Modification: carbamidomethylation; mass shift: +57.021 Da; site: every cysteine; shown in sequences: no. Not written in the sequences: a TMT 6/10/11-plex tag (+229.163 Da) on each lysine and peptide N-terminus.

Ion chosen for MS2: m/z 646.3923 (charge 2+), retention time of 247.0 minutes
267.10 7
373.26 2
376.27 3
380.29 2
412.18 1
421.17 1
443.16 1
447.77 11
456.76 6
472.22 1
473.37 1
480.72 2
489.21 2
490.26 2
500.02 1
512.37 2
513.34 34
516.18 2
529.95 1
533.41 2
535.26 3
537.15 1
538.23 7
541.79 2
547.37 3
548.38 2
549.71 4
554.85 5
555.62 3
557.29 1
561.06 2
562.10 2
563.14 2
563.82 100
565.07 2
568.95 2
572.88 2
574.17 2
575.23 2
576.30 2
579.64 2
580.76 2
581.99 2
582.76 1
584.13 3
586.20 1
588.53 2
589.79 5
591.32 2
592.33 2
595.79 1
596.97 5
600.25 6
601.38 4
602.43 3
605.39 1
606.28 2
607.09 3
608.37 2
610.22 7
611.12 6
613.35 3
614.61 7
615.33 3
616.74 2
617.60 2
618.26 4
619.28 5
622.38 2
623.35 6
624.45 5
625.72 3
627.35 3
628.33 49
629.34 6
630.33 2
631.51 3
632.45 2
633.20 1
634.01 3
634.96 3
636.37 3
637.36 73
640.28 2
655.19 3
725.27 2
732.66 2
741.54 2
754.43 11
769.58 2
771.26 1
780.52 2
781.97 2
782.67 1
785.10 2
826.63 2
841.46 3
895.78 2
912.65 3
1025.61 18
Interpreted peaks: b9 at 1025.61; b6 at 754.43; y5 at 538.23; y2 at 267.10; y6-H2O at 619.28; b8 at 912.65; a5 at 627.35; b7 at 841.46
Putative peptide: AGLLAVSALTF [confident, 98%]
Share of listed intensity explained: 11% | Cleavages seen: 4 of 10 | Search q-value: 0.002 | Protein: Succinate dehydrogenase [ubiquinone] cytochrome b small subunit, mitochondrial (Sdhd, Q6PCT8) | Species: Rattus norvegicus | Observed mass: 1290.770 Da | Specificity: one end was not made by the enzyme | Residues the ladder does not order: A1-V6, T10-F11

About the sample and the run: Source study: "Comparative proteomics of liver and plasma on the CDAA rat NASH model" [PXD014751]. Species: Rattus norvegicus. Experimental condition: strain: Han Wistar (RjHan:WI); time: 12 weeks on diet; diet: CDAA and CSAA animals mixed in one TMT plex. Proteins were subjected to digestion with trypsin. Spectra from Orbitrap Fusion Lumos, fragmentation method CID. MS2 resolution: low (0.5 m/z tolerance).